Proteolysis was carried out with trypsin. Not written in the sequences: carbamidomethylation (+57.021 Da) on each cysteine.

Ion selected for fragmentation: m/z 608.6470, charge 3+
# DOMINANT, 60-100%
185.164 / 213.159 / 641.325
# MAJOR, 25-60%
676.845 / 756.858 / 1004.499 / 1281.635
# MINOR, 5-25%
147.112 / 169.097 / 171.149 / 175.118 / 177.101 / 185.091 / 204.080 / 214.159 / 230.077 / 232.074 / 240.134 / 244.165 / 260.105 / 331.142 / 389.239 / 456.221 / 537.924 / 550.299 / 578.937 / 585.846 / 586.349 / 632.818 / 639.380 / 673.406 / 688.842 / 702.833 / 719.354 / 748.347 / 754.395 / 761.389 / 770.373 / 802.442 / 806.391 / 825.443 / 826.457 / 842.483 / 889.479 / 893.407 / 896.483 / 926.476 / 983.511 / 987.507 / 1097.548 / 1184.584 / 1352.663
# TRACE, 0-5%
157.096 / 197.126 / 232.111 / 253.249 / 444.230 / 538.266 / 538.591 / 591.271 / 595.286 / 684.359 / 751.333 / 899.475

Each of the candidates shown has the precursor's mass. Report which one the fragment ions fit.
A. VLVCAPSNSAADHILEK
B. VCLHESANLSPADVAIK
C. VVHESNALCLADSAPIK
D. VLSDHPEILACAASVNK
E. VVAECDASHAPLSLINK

Candidate A: VLVCAPSNSAADHILEK.

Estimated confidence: near certain
Fragment ions: 185.164 is a2 | 213.159 is b2 | 641.325 is y12 2+ | 1281.635 is y12 | 676.845 is y13 2+ | 756.858 is y14 2+ | 806.391 is y15 2+ | 260.105 is int VC | 204.080 is int CA-CO | 825.443 is y7 | 754.395 is y6 | 389.239 is y3 | 232.074 is int CA | 632.818 is y12-NH3 2+ | 1184.584 is y11 | 748.347 is y14-NH3 2+ | 331.142 is int VCA | 1097.548 is y10 | 983.511 is y9 | 1352.663 is y13 | 169.097 is int AP | 896.483 is y8 | 639.380 is y5 | 147.112 is y1 | 185.091 is int PS | 232.111 is int VC-CO | 157.096 is int PS-CO